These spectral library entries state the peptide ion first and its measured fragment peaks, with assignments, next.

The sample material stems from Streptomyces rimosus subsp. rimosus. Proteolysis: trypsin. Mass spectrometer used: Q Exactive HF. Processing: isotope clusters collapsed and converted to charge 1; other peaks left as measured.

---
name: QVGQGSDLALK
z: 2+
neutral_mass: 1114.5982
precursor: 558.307
peakList:
  84.045: 0.18  # imm(Q-NH3)
  84.082: 0.15  # imm(K-NH3)
  86.097: 0.46  # imm(L/I)
  101.072: 0.29  # a1
  106.046: 0.04
  129.066: 0.10
  129.103: 0.31  # y1-H2O
  130.087: 0.23  # y1-NH3
  147.113: 0.58  # y1
  155.118: 0.13
  157.133: 0.10  # int. LA-CO
  169.061: 0.06
  175.120: 0.03
  182.129: 0.40
  183.113: 0.86
  185.129: 0.07  # int. LA
  186.088: 0.29  # int. GQ
  191.087: 0.17
  200.140: 1.00  # a2
  210.124: 0.15  # b2-H2O
  211.108: 0.19  # b2-NH3
  228.135: 0.19  # b2
  240.134: 0.05
  260.198: 0.38  # y2
  267.146: 0.04  # b3-H2O
  268.129: 0.06  # b3-NH3
  285.157: 0.25  # b3
  300.155: 0.05  # int. DLA
  331.235: 0.30  # y3
  371.120: 0.04
  395.204: 0.03  # b4-H2O
  396.186: 0.05  # b4-NH3
  416.216: 0.04
  426.198: 0.05
  427.719: 0.08
  436.230: 0.10  # y9-NH3²⁺
  444.212: 0.13
  444.318: 0.20  # y4
  453.212: 0.04  # b5-NH3
  484.207: 0.03
  540.304: 0.03
  555.247: 0.04
  611.278: 0.04
  637.260: 0.03
  638.244: 0.05
  646.379: 0.15  # y6
  654.282: 0.30  # b7-H2O
  703.398: 0.78  # y7
  724.364: 0.03
  725.347: 0.03
  742.370: 0.03
  767.369: 0.20  # b8-H2O
  788.437: 0.04
  810.411: 0.03
  813.448: 0.10  # y8-H2O
  814.431: 0.16  # y8-NH3
  838.407: 0.31  # b9-H2O
  853.431: 0.04
  871.454: 0.10  # y9-NH3
  888.480: 0.80  # y9
  951.489: 0.09  # b10-H2O
  987.536: 0.06
  1080.568: 0.05
  1097.596: 0.68
Conf.: very strong, 99%